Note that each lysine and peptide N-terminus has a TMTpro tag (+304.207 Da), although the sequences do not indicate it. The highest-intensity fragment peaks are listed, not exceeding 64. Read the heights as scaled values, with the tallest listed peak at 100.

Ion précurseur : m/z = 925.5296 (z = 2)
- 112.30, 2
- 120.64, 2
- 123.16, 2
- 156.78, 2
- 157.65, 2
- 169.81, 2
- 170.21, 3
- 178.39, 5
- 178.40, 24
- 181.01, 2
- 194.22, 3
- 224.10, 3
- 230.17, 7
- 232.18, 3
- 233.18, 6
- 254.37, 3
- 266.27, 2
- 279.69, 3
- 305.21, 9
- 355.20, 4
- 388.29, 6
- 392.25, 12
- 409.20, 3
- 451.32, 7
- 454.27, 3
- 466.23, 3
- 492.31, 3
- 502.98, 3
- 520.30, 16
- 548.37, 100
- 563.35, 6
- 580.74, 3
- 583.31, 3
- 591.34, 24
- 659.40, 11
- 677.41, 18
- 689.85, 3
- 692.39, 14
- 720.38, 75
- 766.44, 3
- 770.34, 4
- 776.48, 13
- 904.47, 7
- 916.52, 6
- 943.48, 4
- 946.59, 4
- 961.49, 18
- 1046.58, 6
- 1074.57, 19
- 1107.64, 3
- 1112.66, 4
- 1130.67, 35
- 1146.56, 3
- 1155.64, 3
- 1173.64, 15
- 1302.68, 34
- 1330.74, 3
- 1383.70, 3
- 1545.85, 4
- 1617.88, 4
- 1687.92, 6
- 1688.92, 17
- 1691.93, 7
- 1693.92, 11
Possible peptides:
  SQAEPSGIVEPK (prob. 99%)
Modified residues: only the fixed ones
Theoretical neutral mass: 1849.0442 Da
Cleavages seen: 10 of 11
Source protein: Nucleolar protein NET1 (NET1, P47035)
Position in protein: 506-517
Taxon: Saccharomyces cerevisiae
Precursor neutral mass: 1849.045 Da
Interpreted peaks: 305.21 cleaved tag, 355.20 int(PSGI), 392.25 b1, 451.32 y1, 454.27 int(PSGIV), 492.31 a2, 520.30 b2, 548.37 y2, 563.35 a3, 583.31 int(PSGIVE), 591.34 b3, 659.40 y3-H2O, 677.41 y3, 692.39 a4, 720.38 b4, 776.48 y4, 904.47 b6, 916.52 parent-H2O++, 943.48 b7-H2O, 946.59 y6, 961.49 b7, 1046.58 a8, 1074.57 b8, 1112.66 y8-H2O, 1130.67 y8, 1155.64 b9-H2O, 1173.64 b9, 1302.68 b10, 1330.74 y10

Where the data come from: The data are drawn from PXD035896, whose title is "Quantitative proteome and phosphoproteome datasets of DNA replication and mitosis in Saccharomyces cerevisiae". The specimen is from Saccharomyces cerevisiae. Experimental condition: strain: W303; material: cells; genotype: wild type; medium: YEPD (yeast extract, peptone, glucose); method: TMT isobaric labelling. Digestion was done with trypsin. Fragmentation = HCD.